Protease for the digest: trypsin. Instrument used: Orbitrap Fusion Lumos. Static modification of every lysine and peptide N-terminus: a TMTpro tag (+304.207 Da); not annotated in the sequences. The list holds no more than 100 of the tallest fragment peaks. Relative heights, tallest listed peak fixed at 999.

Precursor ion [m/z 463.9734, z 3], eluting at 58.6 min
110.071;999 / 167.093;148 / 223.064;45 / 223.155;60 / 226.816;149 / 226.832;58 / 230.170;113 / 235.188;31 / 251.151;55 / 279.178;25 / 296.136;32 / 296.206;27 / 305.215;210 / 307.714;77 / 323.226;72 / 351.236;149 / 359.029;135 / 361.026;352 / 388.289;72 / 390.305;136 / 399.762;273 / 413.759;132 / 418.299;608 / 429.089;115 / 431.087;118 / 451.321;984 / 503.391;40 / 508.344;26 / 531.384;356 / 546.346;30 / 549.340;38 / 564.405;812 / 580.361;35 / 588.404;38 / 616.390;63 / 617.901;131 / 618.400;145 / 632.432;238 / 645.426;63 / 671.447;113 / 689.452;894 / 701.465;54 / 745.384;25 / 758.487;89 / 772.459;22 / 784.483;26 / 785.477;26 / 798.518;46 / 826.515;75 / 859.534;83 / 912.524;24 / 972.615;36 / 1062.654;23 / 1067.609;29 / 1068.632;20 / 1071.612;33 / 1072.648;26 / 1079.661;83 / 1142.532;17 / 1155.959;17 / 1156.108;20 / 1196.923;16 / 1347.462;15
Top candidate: LITGHLK [very high, 99%]
Mods: only the fixed ones
Molecular formula: C52[13C]14H114N12[15N]4O15
Matched intensity: 69%
Residues whose order the peaks leave open: none
Peak labels:
- Imm-H, 110.071
- y1, 451.321
- b4, 689.452
- y2, 564.405
- b1, 418.299
- b2, 531.384
- b3, 632.432
- whole tag, 305.215
- y3++, 351.236
- a1, 390.305
- b5++, 413.759
- b4-H2O, 671.447
- y4, 758.487
- y5, 859.534
- b5, 826.515
- internal HL-CO, 223.155
- internal HL, 251.151
- y3, 701.465
- a5, 798.518
- a2, 503.391
- y6, 972.615
- internal TGH, 296.136